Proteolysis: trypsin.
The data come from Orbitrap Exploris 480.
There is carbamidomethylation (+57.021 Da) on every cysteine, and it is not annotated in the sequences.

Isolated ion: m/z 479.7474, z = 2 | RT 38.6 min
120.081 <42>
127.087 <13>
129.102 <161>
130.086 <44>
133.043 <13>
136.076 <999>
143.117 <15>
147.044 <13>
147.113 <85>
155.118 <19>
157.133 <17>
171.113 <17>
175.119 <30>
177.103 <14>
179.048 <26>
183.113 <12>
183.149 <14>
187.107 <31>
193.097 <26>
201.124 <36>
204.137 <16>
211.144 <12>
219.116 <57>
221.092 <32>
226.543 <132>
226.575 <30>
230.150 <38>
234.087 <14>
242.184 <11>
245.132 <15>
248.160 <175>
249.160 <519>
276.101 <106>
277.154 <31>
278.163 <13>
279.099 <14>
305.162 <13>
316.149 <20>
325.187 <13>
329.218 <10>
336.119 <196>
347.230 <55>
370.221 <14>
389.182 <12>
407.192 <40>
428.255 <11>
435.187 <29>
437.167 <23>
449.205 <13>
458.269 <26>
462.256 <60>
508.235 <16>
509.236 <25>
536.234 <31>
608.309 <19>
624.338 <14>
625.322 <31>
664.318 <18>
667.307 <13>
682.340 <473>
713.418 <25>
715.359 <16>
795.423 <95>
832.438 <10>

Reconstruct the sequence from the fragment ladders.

For precursor m/z 479.7474 and charge 2+: neutral mass 957.480 Da.

Take water plus a proton (19.018) as the start and read the y series from the C-terminus:
y1 147.113: +128.095 = K
y2 248.160: +101.047 = T
y3 347.230: +99.070 = V
y4 462.256: +115.026 = D
y5 625.322: +163.066 = Y
y6 682.340: +57.018 = G
y7 795.423: +113.083 = L/I
Last y ion to whole peptide (MH+): 163.06 = Y

YIGYDVTK, calculated mass 957.481 Da, is the peptide that was matched. Telling L from I takes more than these masses.

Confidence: 99%
Annotated peaks:
| m/z | ion |
|---|---|
| 129.102 | y1-H2O+ |
| 130.086 | y1-NH3+ |
| 136.076 | Y immonium |
| 143.117 | int. IG-CO |
| 147.113 | y1+ |
| 171.113 | int. IG |
| 183.113 | int. VT-H2O |
| 193.097 | int. GY-CO |
| 201.124 | int. VT |
| 221.092 | int. GY |
| 230.150 | y2-H2O+ |
| 248.160 | y2+ |
| 249.160 | a2+ |
| 277.154 | b2+ |
| 279.099 | int. YD |
| 316.149 | int. DVT |
| 329.218 | y3-H2O+ |
| 336.119 | int. GYD |
| 347.230 | y3+ |
| 435.187 | int. GYDV |
| 449.205 | int. IGYD |
| 462.256 | y4+ |
| 625.322 | y5+ |
| 682.340 | y6+ |
| 795.423 | y7+ |